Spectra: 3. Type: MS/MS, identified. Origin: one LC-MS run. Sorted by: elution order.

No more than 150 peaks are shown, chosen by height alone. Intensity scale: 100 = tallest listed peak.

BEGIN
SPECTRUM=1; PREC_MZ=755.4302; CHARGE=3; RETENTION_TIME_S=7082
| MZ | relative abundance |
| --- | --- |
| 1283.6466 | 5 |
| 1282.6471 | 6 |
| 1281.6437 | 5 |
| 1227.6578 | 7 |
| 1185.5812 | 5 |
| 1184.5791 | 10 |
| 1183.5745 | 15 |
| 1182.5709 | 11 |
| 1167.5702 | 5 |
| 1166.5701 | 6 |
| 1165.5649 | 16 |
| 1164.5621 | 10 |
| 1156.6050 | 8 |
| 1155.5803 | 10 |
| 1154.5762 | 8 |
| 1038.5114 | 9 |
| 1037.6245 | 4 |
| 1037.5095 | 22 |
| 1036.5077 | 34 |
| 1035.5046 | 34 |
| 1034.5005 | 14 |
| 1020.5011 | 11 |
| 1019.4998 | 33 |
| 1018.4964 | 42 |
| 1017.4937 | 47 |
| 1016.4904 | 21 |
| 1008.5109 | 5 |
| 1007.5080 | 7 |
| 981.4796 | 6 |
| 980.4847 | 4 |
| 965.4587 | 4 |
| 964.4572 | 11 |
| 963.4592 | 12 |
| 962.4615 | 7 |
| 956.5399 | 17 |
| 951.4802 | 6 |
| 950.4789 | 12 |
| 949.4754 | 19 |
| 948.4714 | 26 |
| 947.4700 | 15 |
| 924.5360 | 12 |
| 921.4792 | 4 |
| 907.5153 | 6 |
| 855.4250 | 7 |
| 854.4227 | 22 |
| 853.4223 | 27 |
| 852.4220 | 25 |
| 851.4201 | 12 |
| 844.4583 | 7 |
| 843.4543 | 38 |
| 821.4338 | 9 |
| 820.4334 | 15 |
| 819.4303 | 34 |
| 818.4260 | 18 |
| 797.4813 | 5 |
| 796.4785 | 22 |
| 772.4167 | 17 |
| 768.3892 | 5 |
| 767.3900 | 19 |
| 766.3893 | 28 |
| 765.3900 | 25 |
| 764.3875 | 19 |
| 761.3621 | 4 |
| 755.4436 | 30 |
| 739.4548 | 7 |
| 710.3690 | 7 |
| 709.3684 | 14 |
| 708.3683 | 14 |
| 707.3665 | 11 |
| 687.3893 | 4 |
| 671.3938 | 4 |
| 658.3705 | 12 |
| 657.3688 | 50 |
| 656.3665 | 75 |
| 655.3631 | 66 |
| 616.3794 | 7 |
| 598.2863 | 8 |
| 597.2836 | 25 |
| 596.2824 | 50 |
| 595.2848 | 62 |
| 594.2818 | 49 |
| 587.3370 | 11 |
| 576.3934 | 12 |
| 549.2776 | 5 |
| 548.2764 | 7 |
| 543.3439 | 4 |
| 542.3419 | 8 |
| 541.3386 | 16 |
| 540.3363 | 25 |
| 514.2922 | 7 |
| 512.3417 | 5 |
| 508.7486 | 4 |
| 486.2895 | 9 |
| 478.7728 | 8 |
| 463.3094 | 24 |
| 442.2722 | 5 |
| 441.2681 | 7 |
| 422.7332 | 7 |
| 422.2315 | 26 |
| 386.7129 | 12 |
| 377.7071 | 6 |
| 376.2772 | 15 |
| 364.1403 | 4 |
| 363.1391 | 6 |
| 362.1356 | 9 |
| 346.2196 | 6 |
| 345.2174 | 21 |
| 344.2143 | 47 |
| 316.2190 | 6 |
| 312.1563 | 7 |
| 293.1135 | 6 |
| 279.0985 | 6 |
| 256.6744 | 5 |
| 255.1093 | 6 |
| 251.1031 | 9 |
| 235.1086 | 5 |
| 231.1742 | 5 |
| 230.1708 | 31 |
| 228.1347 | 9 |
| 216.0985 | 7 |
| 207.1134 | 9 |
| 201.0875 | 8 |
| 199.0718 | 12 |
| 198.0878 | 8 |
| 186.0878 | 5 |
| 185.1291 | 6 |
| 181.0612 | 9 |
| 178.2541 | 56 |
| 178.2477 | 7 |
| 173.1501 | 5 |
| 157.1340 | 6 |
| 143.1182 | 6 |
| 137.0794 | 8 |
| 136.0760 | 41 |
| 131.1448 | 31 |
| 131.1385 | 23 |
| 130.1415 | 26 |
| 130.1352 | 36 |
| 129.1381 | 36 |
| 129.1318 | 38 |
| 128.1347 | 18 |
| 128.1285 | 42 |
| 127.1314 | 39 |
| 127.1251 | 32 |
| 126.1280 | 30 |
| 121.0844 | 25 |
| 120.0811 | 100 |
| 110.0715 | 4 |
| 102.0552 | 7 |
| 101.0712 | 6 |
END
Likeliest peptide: (+229.16)-NAATGQALAEAIQGYLSK(+229.16) (firm, 99%)
Chemical formula: C94[13C]8H168N24[15N]2O31 | Explained intensity: 29%
Peak assignments:
m/z 101.0712: imm(Q)
m/z 102.0552: imm(E)
m/z 126.1280: tag reporter
m/z 127.1251: tag reporter
m/z 127.1314: tag reporter
m/z 128.1285: tag reporter
m/z 128.1347: tag reporter
m/z 129.1318: tag reporter
m/z 129.1381: tag reporter
m/z 130.1352: tag reporter
m/z 130.1415: tag reporter
m/z 131.1385: tag reporter
m/z 131.1448: tag reporter
m/z 136.0760: imm(Y)
m/z 137.0794: imm(Y) isotope
m/z 230.1708: intact tag
m/z 231.1742: intact tag isotope
m/z 316.2190: a1
m/z 344.2143: b1
m/z 345.2174: b1 isotope
m/z 346.2196: b1 2nd isotope
m/z 376.2772: y1
m/z 463.3094: y2
m/z 486.2895: b3
m/z 576.3934: y3
m/z 587.3370: b4
m/z 739.4548: y4
m/z 772.4167: b6
m/z 796.4785: y5
m/z 797.4813: y5 isotope
m/z 843.4543: b7
m/z 844.4583: b7 isotope
m/z 907.5153: y6-NH3
m/z 924.5360: y6
m/z 956.5399: b8
m/z 1037.6245: y7
m/z 1227.6578: b11

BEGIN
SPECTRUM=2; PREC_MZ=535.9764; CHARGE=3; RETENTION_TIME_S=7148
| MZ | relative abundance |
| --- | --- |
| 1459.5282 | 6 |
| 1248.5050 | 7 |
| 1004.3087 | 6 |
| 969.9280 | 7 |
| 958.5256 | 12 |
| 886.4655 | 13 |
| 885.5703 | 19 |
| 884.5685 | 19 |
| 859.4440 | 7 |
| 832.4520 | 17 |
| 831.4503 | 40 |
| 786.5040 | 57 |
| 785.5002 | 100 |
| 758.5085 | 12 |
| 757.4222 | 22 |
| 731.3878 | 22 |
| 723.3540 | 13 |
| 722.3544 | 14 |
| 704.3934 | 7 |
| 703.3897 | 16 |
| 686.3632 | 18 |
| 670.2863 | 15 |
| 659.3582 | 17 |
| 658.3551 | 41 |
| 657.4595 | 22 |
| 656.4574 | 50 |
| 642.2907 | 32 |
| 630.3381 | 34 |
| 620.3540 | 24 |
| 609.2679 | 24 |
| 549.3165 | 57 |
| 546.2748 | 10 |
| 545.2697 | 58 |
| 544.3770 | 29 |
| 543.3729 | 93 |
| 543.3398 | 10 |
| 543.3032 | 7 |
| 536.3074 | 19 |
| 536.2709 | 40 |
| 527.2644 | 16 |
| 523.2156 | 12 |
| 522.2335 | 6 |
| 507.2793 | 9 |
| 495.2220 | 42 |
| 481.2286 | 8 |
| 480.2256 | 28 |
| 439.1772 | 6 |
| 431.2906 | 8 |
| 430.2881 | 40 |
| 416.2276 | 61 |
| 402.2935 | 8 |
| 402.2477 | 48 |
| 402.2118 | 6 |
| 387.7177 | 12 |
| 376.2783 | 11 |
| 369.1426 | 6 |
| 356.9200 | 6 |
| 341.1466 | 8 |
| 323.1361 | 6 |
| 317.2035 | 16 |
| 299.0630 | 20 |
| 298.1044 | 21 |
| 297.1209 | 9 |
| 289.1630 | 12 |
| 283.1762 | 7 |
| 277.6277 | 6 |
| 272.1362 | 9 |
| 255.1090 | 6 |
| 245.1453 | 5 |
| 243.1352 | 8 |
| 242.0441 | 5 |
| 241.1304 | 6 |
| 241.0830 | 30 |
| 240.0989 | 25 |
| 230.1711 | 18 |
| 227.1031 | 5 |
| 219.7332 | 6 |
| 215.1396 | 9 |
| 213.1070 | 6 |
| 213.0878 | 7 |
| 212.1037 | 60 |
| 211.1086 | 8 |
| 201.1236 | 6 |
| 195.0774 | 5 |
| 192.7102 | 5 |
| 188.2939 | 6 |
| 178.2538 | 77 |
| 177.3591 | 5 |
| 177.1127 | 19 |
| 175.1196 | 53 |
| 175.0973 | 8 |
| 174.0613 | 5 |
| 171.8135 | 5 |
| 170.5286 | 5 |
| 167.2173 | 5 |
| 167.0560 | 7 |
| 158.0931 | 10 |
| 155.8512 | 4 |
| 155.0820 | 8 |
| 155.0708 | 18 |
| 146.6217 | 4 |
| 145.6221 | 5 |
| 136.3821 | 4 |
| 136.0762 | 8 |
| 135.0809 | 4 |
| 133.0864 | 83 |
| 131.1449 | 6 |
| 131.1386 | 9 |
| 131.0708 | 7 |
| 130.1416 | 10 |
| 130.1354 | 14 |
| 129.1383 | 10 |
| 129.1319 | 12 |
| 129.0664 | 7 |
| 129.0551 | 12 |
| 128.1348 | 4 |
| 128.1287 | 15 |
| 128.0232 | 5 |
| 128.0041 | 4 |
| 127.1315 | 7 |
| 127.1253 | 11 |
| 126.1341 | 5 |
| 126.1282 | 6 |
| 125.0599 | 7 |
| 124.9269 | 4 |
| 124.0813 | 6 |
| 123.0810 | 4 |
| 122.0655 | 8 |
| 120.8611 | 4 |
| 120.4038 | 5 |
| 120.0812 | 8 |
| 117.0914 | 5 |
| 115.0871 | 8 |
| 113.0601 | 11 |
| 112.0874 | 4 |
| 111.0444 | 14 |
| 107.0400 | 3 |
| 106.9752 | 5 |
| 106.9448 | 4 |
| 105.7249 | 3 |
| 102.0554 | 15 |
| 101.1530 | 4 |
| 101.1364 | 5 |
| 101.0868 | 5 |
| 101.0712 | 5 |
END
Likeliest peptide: (+229.16)-SILLEVLEGTM(+15.99)R (firm, 99%)
Chemical formula: C67[13C]4H125N16[15N]O22S | Explained intensity: 45%
Peak assignments:
m/z 102.0554: imm(E)
m/z 112.0874: imm(R-NH3)
m/z 126.1282: tag reporter
m/z 126.1341: tag reporter
m/z 127.1253: tag reporter
m/z 127.1315: tag reporter
m/z 128.1287: tag reporter
m/z 128.1348: tag reporter
m/z 129.1319: tag reporter
m/z 129.1383: tag reporter
m/z 130.1354: tag reporter
m/z 130.1416: tag reporter
m/z 131.1386: tag reporter
m/z 131.1449: tag reporter
m/z 158.0931: y1-NH3
m/z 175.1196: y1
m/z 212.1037: y3++
m/z 230.1711: intact tag
m/z 317.2035: b1
m/z 402.2118: y7-H2O++
m/z 402.2935: a2
m/z 416.2276: y4-CH4SO
m/z 430.2881: b2
m/z 431.2906: b2 isotope
m/z 480.2256: y4
m/z 481.2286: y4 isotope
m/z 543.3729: b3
m/z 544.3770: b3 isotope
m/z 545.2697: y5-CH4SO
m/z 546.2748: y5-CH4SO isotope
m/z 609.2679: y5
m/z 656.4574: b4
m/z 657.4595: b4 isotope
m/z 658.3551: y6-CH4SO
m/z 659.3582: y6-CH4SO isotope
m/z 722.3544: y6
m/z 723.3540: y6 isotope
m/z 757.4222: y7-CH4SO
m/z 785.5002: b5
m/z 786.5040: b5 isotope
m/z 884.5685: b6
m/z 885.5703: b6 isotope
m/z 886.4655: y8-CH4SO

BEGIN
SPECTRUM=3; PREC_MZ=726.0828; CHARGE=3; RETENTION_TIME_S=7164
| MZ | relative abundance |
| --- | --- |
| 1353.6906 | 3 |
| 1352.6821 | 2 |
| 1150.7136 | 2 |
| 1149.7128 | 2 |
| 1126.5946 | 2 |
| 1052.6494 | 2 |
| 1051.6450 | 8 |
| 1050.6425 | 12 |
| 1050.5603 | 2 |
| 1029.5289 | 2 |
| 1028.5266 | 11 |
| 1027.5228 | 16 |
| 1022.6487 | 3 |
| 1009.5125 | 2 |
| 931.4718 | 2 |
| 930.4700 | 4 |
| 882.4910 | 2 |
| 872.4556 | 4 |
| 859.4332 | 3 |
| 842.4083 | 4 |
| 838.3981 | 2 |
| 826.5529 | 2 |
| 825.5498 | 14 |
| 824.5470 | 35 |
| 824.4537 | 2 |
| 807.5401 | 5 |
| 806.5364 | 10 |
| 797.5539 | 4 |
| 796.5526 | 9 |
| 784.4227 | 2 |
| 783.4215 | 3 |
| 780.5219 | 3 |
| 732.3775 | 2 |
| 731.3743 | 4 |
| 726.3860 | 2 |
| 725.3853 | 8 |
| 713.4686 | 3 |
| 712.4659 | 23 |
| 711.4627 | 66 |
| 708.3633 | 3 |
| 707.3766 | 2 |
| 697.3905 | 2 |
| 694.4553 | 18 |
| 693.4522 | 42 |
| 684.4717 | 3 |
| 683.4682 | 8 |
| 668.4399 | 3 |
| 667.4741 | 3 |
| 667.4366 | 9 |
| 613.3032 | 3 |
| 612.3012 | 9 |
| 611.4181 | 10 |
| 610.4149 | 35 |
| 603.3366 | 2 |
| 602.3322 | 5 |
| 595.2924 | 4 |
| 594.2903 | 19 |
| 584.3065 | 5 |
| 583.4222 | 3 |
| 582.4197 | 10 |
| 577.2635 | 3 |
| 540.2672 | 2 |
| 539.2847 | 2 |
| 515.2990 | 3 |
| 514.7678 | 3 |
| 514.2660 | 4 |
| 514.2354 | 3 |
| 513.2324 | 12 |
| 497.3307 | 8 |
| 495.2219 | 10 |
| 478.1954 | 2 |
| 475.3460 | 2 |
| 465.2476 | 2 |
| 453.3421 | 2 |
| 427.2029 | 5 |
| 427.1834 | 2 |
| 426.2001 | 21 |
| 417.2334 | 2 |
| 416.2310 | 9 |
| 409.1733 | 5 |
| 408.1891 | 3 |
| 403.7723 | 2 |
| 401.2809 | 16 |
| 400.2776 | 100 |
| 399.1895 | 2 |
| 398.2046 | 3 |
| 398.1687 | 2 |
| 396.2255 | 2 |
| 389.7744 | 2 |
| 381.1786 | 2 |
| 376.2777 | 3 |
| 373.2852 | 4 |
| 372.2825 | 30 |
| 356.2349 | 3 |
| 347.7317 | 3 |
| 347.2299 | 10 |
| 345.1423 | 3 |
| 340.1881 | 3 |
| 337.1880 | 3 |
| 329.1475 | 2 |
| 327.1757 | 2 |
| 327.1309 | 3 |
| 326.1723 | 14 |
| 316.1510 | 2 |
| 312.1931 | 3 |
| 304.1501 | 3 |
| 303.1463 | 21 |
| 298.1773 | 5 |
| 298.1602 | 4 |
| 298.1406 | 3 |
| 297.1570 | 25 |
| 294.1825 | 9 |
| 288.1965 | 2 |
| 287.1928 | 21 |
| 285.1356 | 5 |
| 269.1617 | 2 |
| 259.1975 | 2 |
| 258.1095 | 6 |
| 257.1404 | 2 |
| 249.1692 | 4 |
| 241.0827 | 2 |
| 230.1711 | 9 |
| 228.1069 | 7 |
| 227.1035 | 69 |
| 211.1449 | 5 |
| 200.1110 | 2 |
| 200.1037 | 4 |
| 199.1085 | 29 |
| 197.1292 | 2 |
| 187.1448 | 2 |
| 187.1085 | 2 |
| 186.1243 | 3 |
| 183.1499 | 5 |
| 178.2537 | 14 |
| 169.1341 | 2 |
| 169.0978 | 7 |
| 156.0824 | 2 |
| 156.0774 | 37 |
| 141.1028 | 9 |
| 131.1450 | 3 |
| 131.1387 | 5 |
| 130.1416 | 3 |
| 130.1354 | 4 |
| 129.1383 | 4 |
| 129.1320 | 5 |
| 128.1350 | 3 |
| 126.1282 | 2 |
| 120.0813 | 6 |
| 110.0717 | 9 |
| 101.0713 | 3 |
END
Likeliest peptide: (+229.16)-GIPITLPEVPAQESVIFH (firm, 99%)
Chemical formula: C99[13C]4H163N22[15N]O28 | Explained intensity: 84%
Peak assignments:
m/z 101.0713: imm(Q)
m/z 110.0717: imm(H)
m/z 120.0813: imm(F)
m/z 126.1282: tag reporter
m/z 128.1350: tag reporter
m/z 129.1320: tag reporter
m/z 129.1383: tag reporter
m/z 130.1354: tag reporter
m/z 130.1416: tag reporter
m/z 131.1387: tag reporter
m/z 131.1450: tag reporter
m/z 141.1028: PA-CO internal
m/z 156.0774: y1
m/z 169.0978: PA internal
m/z 169.1341: VP-CO internal
m/z 183.1499: IP-CO internal
m/z 187.1085: SV internal
m/z 197.1292: VP internal
m/z 199.1085: PE-CO internal
m/z 200.1037: AQ internal
m/z 200.1110: PE-CO internal isotope
m/z 211.1449: IP internal
m/z 227.1035: PE internal
m/z 228.1069: PE internal isotope
m/z 230.1711: intact tag
m/z 258.1095: QE internal
m/z 259.1975: a1
m/z 285.1356: y2-H2O
m/z 287.1928: b1
m/z 288.1965: b1 isotope
m/z 294.1825: PIT-H2O internal
m/z 297.1570: PAQ internal
m/z 298.1406: ESV-H2O internal
m/z 298.1602: PAQ internal isotope
m/z 303.1463: y2
m/z 304.1501: y2 isotope
m/z 312.1931: PIT internal
m/z 316.1510: ESV internal
m/z 326.1723: PEV internal
m/z 327.1309: QES-H2O internal
m/z 327.1757: PEV internal isotope
m/z 329.1475: AQE internal
m/z 340.1881: LPE internal
m/z 345.1423: QES internal
m/z 372.2825: a2
m/z 373.2852: a2 isotope
m/z 396.2255: VPAQ internal
m/z 400.2776: b2
m/z 401.2809: b2 isotope
m/z 416.2310: y3
m/z 417.2334: y3 isotope
m/z 426.2001: PAQE internal
m/z 427.2029: PAQE internal isotope
m/z 497.3307: b3
m/z 513.2324: PAQES internal
m/z 514.2354: PAQES internal isotope
m/z 514.2660: y9++
m/z 514.7678: y9++ isotope
m/z 515.2990: y4
m/z 582.4197: a4
m/z 583.4222: a4 isotope
m/z 602.3322: y5
m/z 603.3366: y5 isotope
m/z 610.4149: b4
m/z 611.4181: b4 isotope
m/z 612.3012: PAQESV internal
m/z 613.3032: PAQESV internal isotope
m/z 683.4682: a5
m/z 684.4717: a5 isotope
m/z 693.4522: b5-H2O
m/z 694.4553: b5-H2O isotope
m/z 711.4627: b5
m/z 712.4659: b5 isotope
m/z 713.4686: b5 2nd isotope
m/z 731.3743: y6
m/z 732.3775: y6 isotope
m/z 796.5526: a6
m/z 797.5539: a6 isotope
m/z 806.5364: b6-H2O
m/z 807.5401: b6-H2O isotope
m/z 824.5470: b6
m/z 825.5498: b6 isotope
m/z 826.5529: b6 2nd isotope
m/z 842.4083: y7-NH3
m/z 859.4332: y7
m/z 930.4700: y8
m/z 931.4718: y8 isotope
m/z 1009.5125: y9-H2O
m/z 1022.6487: a8
m/z 1027.5228: y9
m/z 1028.5266: y9 isotope
m/z 1029.5289: y9 2nd isotope
m/z 1050.6425: b8
m/z 1051.6450: b8 isotope
m/z 1052.6494: b8 2nd isotope
m/z 1126.5946: y10
m/z 1149.7128: b9
m/z 1150.7136: b9 isotope
m/z 1352.6821: y12
m/z 1353.6906: y12 isotope

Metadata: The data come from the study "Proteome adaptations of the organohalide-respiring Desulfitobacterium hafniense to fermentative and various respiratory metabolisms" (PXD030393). Sample organism: Desulfitobacterium hafniense DCB-2. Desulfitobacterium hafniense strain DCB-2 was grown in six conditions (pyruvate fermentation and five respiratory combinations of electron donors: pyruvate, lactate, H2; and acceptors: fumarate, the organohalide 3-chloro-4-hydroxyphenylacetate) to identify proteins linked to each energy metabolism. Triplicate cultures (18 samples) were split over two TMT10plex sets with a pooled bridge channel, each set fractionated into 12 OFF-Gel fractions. Sample details: strain: DCB-2; material: cells; extract: OFF-Gel peptide fraction; fraction: 02. The proteins underwent trypsin digestion. Acquired on Orbitrap Fusion Lumos with HCD.